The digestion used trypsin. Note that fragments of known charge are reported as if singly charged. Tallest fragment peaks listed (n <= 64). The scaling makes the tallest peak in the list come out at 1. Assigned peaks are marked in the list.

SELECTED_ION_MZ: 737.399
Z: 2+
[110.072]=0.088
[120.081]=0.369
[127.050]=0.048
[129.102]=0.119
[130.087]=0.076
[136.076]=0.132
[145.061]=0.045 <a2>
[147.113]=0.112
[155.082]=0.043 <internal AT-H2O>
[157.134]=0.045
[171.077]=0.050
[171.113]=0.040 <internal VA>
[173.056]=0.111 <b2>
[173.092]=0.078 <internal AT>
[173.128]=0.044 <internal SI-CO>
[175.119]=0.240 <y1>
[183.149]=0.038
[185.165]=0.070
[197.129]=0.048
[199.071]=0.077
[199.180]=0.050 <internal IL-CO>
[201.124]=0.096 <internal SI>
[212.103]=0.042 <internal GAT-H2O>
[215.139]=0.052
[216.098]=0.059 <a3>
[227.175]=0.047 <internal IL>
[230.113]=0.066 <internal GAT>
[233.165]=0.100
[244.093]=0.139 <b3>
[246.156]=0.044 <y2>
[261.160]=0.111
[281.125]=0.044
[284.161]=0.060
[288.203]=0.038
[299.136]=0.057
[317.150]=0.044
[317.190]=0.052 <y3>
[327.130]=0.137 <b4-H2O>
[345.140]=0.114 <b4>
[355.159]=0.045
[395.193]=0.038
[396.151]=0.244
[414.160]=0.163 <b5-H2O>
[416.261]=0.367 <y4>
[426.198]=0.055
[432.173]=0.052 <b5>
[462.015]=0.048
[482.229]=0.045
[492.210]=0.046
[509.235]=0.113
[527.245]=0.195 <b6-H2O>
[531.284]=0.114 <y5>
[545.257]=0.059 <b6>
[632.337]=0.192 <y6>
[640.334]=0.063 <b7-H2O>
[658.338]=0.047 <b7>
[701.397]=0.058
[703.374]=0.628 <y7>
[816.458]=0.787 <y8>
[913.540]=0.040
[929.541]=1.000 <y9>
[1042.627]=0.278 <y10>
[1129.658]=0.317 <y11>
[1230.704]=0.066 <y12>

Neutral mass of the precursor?
First m/z − 1.00728, then × 2: 1472.783 Da.

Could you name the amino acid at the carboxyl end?
Arginine (R)

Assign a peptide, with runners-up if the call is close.
N(+0.98)GATSILIATDVAAR
Assignment confidence: confident
Competing matches: none close